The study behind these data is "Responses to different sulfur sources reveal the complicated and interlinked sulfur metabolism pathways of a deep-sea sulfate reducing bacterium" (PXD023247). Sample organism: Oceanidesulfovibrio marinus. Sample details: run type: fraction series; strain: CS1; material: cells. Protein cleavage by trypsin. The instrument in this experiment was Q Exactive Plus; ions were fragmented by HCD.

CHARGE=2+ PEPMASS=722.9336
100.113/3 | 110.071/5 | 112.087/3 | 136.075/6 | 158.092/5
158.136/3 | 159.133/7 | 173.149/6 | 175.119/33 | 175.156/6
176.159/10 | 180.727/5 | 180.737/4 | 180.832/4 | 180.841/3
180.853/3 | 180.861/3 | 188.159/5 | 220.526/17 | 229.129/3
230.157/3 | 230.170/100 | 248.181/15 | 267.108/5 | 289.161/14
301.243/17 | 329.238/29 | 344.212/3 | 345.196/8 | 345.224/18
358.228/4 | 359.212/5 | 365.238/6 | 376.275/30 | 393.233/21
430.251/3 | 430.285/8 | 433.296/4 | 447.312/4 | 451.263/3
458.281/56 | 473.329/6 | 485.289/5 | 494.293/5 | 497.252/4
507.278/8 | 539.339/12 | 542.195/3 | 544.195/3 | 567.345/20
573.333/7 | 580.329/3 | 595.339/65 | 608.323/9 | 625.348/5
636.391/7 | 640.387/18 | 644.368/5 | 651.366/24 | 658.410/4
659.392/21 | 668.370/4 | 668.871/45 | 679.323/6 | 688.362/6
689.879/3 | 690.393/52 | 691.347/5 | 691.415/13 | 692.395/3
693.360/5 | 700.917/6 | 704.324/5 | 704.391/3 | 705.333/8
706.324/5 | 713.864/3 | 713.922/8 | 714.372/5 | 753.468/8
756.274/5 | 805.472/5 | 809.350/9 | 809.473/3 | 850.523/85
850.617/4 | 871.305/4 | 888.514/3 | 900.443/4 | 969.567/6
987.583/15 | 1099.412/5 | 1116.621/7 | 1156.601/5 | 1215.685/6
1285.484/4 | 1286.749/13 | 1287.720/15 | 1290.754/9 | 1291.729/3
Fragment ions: 110.071 -> immonium H | 136.075 -> immonium Y | 230.170 -> cleaved tag | 301.243 -> a1 | 329.238 -> b1 | 376.275 -> y1 | 430.285 -> a2 | 458.281 -> b2 | 485.289 -> y6-H2O++ | 494.293 -> y6++ | 539.339 -> y2 | 567.345 -> a3 | 595.339 -> b3 | 640.387 -> y3 | 692.395 -> b4 | 713.922 -> p-H2O++ | 753.468 -> y4 | 805.472 -> b5 | 850.523 -> y5 | 888.514 -> b6-H2O | 969.567 -> y6-H2O | 987.583 -> y6 | 1116.621 -> y7
Leading candidate: (tmt)-VEHPLTYK(tmt)
Certainty: firm
Modifications: a TMT 6/10/11-plex tag on the N-terminus and a TMT 6/10/11-plex tag on K8
Intensity explained: 46%
Bonds covered: 7 of 7
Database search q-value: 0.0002
Organism: Oceanidesulfovibrio marinus
Neutral mass: 1443.853 Da